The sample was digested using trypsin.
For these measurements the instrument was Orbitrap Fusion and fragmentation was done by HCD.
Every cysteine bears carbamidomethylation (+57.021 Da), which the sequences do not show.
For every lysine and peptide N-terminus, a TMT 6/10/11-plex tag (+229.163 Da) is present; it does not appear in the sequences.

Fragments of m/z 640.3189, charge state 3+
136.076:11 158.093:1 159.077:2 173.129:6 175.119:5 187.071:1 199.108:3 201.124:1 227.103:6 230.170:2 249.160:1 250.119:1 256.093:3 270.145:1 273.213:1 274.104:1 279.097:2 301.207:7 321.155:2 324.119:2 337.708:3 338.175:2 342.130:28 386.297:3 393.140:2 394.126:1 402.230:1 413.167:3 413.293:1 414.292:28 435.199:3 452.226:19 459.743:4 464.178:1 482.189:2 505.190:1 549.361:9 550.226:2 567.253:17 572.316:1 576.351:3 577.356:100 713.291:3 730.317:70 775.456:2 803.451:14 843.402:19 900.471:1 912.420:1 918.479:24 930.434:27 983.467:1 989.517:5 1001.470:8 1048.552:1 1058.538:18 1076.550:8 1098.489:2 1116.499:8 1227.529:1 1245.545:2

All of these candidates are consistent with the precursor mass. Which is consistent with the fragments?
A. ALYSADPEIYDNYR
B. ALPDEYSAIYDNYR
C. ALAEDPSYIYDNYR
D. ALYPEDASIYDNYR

Option D. Matching b and y ions: 9 for A, 10 for B, 8 for C and 16 for D.

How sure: 0.99
Assignments: [(175.119, "y1"), (452.226, "y3"), (567.253, "y4"), (730.317, "y5"), (843.402, "y6"), (930.434, "y7"), (1001.470, "y8"), (1116.499, "y9"), (1245.545, "y10"), (301.207, "b1"), (414.292, "b2"), (577.356, "b3"), (803.451, "b5"), (918.479, "b6"), (989.517, "b7"), (1076.550, "b8"), (158.093, "y1-NH3"), (321.155, "y2-NH3"), (435.199, "y3-NH3"), (550.226, "y4-NH3"), (713.291, "y5-NH3"), (912.420, "y7-H2O"), (983.467, "y8-H2O"), (1098.489, "y9-H2O"), (1227.529, "y10-H2O"), (900.471, "b6-H2O"), (1058.538, "b8-H2O"), (273.213, "a1"), (386.297, "a2"), (549.361, "a3"), (775.456, "a5"), (1048.552, "a8"), (159.077, "AS internal"), (173.129, "SI-CO internal"), (187.071, "DA internal"), (199.108, "PE-CO internal"), (201.124, "SI internal"), (227.103, "PE internal"), (256.093, "DAS-H2O internal"), (274.104, "DAS internal"), (279.097, "YD internal"), (324.119, "PED-H2O internal"), (342.130, "PED internal"), (393.140, "YDN internal"), (413.167, "PEDA internal"), (505.190, "YPED internal"), (136.076, "imm Y"), (230.170, "tag ion")]